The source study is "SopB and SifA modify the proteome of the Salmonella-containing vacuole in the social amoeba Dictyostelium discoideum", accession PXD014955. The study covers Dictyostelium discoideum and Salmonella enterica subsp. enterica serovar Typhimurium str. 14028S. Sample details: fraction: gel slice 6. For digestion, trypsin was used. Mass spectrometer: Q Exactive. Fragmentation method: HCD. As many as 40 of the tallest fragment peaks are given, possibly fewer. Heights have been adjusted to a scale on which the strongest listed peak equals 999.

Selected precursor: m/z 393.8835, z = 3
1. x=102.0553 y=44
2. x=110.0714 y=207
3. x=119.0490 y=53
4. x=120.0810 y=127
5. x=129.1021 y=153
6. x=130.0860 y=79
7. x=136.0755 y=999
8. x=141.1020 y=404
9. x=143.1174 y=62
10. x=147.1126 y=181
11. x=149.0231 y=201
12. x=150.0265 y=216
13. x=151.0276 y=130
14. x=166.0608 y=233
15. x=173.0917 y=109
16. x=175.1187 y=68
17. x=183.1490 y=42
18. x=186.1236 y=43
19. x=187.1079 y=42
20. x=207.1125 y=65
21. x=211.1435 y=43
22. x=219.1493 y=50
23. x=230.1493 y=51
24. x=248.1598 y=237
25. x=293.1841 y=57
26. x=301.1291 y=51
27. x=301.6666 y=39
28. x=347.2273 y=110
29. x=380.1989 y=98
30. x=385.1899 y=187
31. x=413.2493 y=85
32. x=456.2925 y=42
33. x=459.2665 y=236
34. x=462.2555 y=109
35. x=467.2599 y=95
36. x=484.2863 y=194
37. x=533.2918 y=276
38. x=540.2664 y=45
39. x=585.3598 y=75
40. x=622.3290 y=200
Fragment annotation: 147.1126 = y1 +K; 248.1598 = y2 +T; 347.2273 = y3 +V; 462.2555 = y4 +D; 533.2918 = y5 +A; 186.1236 = b1 +[Carbamidomethyl]-K; 413.2493 = b3 +IN; 484.2863 = b4 +A; 129.1021 = y1-H2O; 130.0860 = y1-NH3; 230.1493 = y2-H2O; 141.1020 = b2-H2O++; 467.2599 = b4-NH3; 456.2925 = a4; 136.0755 = imm. Y
Shortlist: {"[Carbamidomethyl]-KINAYADVTK": "80%", "K[Carbamidomethyl]INAYADVTK": "5%"}
The site of the modification is ambiguous.
Source protein: Large ribosomal subunit protein uL4 (rpl4, Q54Z69) | Location: 172-181 | Observed mass: 1178.629 Da